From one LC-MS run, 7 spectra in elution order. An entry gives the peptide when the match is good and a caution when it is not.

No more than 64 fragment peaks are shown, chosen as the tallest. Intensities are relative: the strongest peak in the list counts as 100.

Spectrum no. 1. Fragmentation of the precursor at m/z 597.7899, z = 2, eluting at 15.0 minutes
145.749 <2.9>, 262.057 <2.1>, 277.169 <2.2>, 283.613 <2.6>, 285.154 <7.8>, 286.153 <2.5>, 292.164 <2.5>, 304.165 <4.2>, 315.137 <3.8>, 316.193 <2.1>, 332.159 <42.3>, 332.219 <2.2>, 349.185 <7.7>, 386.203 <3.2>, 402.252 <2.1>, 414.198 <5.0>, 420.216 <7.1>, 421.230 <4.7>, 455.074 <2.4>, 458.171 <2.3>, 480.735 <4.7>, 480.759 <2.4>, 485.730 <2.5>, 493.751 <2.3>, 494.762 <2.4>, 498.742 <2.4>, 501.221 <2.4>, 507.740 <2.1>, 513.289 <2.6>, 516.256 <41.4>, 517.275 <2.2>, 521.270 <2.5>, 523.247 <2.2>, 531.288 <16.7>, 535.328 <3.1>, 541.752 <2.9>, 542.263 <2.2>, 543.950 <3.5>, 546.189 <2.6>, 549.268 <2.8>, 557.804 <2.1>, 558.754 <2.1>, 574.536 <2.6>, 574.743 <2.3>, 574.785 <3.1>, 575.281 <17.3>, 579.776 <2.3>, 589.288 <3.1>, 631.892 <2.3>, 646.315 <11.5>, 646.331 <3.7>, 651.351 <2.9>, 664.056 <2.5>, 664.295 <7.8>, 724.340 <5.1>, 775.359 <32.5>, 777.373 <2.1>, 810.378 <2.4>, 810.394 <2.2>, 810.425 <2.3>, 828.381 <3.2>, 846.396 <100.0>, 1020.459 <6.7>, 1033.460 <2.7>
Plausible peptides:
1) (cam)-YKAEDEVQR (45%)
2) YK(cam)AEDEVQR (40%)
The doubt is over which residue is modified.
Annotated peaks for the first candidate:
402.252 → y3 +VQR
531.288 → y4 +E
646.315 → y5 +D
775.359 → y6 +E
846.396 → y7 +A
349.185 → b2 +(cam)-YK
549.268 → b4 +AE
664.295 → b5 +D
1020.459 → b8 +EVQ
286.153 → y2-NH3
828.381 → y7-H2O
332.159 → b2-NH3
521.270 → a4

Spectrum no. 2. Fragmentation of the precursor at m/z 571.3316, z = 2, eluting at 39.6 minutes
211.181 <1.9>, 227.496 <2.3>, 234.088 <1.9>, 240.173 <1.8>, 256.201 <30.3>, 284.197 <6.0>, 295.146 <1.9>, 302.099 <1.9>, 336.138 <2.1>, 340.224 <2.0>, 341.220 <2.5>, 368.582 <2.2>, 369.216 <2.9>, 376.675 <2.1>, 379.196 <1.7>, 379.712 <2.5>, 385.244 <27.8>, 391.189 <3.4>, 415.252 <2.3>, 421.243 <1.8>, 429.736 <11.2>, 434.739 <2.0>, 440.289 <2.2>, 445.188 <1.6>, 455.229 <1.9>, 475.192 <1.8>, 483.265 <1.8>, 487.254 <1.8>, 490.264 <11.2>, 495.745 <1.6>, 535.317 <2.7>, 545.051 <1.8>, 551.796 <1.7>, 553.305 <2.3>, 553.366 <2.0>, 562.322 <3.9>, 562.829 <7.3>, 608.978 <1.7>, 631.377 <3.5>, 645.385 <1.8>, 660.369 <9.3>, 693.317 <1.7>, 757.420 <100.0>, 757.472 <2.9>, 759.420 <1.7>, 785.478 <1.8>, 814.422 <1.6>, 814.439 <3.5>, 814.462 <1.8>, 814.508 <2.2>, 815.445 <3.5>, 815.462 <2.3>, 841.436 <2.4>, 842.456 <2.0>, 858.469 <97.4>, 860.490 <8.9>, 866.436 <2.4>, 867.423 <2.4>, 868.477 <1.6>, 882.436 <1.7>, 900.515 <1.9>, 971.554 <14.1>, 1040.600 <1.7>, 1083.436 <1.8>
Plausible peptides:
1) (cam)-LITPAVVSER (85%)
Annotated peaks:
391.189 → y3 +SER
490.264 → y4 +V
660.369 → y6 +AV
757.420 → y7 +P
858.469 → y8 +T
429.736 → y8++
971.554 → y9 +I
284.197 → b2 +(cam)-LI
385.244 → b3 +T
841.436 → y8-NH3
535.317 → b5-H2O
256.201 → a2
562.322 → p-H2O++
369.216 → int(TPAV)

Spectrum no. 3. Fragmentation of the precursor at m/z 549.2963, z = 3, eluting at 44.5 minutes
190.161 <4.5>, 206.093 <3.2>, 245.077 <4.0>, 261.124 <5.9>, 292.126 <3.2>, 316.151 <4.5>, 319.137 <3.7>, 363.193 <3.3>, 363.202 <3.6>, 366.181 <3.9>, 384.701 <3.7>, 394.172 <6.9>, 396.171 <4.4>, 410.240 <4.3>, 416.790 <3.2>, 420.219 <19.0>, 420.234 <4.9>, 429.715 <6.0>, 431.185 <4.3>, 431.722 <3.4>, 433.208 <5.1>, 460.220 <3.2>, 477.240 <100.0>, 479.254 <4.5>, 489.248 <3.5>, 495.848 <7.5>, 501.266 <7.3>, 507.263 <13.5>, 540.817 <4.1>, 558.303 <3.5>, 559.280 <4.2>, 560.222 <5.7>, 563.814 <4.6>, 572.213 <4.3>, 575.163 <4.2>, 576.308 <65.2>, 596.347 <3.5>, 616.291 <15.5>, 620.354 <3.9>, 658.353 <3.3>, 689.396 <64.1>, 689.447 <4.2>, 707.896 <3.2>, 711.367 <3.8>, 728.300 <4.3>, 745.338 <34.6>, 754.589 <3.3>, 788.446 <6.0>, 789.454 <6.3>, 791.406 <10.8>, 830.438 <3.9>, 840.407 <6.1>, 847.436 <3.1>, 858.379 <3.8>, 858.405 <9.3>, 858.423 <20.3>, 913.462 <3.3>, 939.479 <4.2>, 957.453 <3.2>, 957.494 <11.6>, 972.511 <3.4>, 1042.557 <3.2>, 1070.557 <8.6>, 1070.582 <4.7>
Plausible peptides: no peptide assigned

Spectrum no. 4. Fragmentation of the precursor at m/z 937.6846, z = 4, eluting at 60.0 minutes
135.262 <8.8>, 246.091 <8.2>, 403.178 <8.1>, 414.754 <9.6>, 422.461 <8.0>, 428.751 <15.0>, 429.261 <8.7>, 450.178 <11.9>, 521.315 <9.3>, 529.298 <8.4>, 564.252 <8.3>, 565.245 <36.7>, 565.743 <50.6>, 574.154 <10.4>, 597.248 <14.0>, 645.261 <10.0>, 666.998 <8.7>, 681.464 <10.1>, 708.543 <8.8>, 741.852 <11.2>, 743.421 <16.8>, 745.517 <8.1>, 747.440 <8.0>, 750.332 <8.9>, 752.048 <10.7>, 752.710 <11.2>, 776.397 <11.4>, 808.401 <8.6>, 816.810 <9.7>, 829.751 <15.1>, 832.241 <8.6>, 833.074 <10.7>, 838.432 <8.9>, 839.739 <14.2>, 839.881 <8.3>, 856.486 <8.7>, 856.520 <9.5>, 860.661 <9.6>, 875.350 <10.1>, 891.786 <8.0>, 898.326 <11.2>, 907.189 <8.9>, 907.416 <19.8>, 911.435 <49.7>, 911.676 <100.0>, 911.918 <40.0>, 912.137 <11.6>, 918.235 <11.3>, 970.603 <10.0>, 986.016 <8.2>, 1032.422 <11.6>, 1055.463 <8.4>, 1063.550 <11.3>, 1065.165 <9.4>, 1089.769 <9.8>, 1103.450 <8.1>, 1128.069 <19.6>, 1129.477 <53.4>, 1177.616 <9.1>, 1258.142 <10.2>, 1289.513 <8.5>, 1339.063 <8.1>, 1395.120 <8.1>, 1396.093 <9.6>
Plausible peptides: unassigned

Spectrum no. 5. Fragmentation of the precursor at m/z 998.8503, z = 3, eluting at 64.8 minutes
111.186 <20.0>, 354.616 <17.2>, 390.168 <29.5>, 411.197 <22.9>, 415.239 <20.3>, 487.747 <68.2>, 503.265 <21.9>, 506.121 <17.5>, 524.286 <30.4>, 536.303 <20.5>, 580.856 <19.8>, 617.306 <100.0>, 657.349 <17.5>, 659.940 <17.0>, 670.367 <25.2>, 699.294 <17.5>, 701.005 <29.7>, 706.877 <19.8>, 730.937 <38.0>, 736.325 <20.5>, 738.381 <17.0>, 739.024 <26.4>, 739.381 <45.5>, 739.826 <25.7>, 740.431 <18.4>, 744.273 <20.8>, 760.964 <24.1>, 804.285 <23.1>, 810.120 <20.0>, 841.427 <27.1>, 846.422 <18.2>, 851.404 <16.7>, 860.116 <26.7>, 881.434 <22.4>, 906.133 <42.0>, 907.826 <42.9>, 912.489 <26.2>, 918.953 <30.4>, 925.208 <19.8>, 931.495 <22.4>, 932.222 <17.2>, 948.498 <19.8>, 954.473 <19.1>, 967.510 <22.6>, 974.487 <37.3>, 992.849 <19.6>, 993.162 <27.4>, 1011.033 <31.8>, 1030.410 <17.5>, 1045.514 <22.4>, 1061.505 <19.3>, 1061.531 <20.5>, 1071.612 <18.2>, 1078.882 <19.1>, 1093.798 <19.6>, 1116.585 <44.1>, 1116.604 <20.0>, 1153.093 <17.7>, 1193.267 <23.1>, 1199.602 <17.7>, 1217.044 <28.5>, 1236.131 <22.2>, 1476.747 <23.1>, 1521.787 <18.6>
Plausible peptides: no confident match

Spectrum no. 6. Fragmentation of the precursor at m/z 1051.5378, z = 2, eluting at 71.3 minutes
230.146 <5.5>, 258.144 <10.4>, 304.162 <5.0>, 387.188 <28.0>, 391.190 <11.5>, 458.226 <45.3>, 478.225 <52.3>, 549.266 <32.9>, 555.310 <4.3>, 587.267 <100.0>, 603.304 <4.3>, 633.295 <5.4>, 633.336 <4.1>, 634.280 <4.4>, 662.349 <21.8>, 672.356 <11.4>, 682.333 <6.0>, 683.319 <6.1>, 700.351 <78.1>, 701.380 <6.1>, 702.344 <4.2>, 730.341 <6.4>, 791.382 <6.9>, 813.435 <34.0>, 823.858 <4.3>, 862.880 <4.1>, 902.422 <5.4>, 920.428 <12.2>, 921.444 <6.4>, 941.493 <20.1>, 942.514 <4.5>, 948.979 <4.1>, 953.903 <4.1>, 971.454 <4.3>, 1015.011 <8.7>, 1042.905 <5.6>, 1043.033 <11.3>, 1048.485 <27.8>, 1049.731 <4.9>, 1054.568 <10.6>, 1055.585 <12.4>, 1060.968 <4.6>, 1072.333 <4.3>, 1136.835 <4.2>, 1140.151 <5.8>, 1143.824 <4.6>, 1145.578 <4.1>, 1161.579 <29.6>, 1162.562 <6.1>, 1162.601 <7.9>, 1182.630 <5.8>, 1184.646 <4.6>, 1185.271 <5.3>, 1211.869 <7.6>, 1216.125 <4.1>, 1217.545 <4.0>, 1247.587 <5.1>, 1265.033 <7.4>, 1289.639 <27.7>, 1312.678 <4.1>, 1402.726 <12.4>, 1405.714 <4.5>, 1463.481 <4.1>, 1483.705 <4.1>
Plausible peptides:
1) (cam)-SLEAEILQLQEELASSER (75%)
Annotated peaks:
304.162 → y2 +ER
391.190 → y3 +S
478.225 → y4 +S
549.266 → y5 +A
662.349 → y6 +L
791.382 → y7 +E
920.428 → y8 +E
1048.485 → y9 +Q
1161.579 → y10 +L
1289.639 → y11 +Q
1402.726 → y12 +L
258.144 → b2 +(cam)-SL
387.188 → b3 +E
458.226 → b4 +A
587.267 → b5 +E
700.351 → b6 +I
813.435 → b7 +L
941.493 → b8 +Q
1054.568 → b9 +L
1182.630 → b10 +Q
902.422 → y8-H2O
682.333 → b6-H2O
230.146 → a2
672.356 → a6
1043.033 → p-NH3++

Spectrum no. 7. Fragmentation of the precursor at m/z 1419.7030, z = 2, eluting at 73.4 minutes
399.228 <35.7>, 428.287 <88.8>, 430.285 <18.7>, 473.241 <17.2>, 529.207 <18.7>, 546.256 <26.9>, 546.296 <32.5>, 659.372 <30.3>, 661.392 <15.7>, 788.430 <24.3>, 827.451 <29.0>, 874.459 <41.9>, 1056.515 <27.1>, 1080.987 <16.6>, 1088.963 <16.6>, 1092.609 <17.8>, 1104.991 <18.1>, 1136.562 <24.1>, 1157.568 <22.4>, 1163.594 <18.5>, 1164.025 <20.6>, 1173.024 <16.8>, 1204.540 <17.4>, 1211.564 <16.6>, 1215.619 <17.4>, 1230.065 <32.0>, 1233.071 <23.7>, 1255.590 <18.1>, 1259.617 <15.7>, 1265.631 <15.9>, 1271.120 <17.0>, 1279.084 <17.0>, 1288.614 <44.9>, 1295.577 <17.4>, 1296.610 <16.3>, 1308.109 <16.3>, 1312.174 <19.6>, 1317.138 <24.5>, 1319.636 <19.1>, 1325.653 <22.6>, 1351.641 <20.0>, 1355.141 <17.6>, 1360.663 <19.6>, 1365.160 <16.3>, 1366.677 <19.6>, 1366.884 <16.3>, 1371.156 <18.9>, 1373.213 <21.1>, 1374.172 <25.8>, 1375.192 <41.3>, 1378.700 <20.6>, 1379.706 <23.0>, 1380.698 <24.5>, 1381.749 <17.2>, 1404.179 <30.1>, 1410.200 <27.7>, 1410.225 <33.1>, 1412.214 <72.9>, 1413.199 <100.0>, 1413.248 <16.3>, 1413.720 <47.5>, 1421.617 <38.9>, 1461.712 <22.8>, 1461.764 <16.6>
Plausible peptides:
1) (cam)-IVEFLQSFDEITAMTGDGVNDAPALK (40%)
Annotated peaks:
428.287 → y4
827.451 → y8
1056.515 → y11 +GDG
1157.568 → y12 +T
1288.614 → y13 +M
399.228 → b3 +(cam)-IVE
546.296 → b4 +F
659.372 → b5 +L
874.459 → b7 +QS
1136.562 → b9 +FD
1378.700 → b11 +EI
1211.564 → y23-H2O++
1325.653 → y25-H2O++
1360.663 → b11-H2O
1461.712 → b12-H2O
1379.706 → b11 13C
1380.698 → b11 13C2

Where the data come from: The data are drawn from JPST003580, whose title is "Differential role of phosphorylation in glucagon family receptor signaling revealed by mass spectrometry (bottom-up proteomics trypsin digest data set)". The sample was taken from Homo sapiens. FreeStyle 293-F lysates; anti-FLAG (or streptavidin) enrichment on AssayMap Bravo; reduction, alkylation, trypsin/Lys-C digest; nanoElute C18 80 min gradient on timsTOF Pro, DDA-PASEF and DIA-PASEF; Mascot search and Skyline quantification. The sample: strain: FreeStyle 293-F; material: cells; treatment: vehicle (DMSO); time: 10 min. The peptides result from digestion with trypsin.